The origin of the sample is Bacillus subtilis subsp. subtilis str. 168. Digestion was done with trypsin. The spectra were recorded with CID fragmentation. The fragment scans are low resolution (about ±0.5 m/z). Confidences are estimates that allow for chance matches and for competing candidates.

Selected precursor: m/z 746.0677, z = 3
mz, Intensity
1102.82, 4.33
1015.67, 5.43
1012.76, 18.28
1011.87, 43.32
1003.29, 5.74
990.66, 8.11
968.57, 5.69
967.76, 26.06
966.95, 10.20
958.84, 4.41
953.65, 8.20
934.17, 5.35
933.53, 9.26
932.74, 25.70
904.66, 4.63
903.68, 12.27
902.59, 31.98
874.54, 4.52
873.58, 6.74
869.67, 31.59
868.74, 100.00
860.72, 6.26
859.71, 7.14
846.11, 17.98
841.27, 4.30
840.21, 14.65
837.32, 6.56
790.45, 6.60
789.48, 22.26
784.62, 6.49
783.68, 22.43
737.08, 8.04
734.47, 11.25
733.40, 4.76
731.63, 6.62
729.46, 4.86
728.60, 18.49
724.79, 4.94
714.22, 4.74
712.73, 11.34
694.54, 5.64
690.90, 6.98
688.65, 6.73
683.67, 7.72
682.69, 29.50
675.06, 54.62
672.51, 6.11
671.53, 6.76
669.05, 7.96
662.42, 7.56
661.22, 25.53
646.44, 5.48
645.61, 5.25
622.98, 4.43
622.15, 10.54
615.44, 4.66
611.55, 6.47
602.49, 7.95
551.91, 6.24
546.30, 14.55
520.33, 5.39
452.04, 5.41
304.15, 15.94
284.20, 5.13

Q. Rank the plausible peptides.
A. TLSAKGISDFNSILKDIEER
Match confidence: 99%

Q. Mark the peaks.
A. 304.15: y2, 546.30: y4, 661.22: y5, 789.48: y6, 1015.67: y8, 1102.82: y9, 682.69: y11++, 783.68: y13++, 840.21: y14++, 868.74: y15++, 932.74: y16++, 622.15: y16+++, 1011.87: y18++, 675.06: y18+++, 712.73: y19+++, 671.53: b7, 873.58: b9, 611.55: b12++, 846.11: b16++, 966.95: b18++, 284.20: b3-H2O, 902.59: y7 or b17++, 662.42: y5 isotope, 790.45: y6 isotope, 874.54: b9 isotope

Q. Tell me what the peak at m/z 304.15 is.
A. The peak at m/z 304.15 comes from y2, that is, the last 2 residues (ER), charge 1+.

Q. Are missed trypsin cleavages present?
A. Missed sites: 2, after K5 and K15.

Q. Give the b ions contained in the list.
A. b7, b9, b12, b16 and b18.

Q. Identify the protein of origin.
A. Enoyl-[acyl-carrier-protein] reductase [NADH] FabI (fabI, P54616), residues 196 to 215.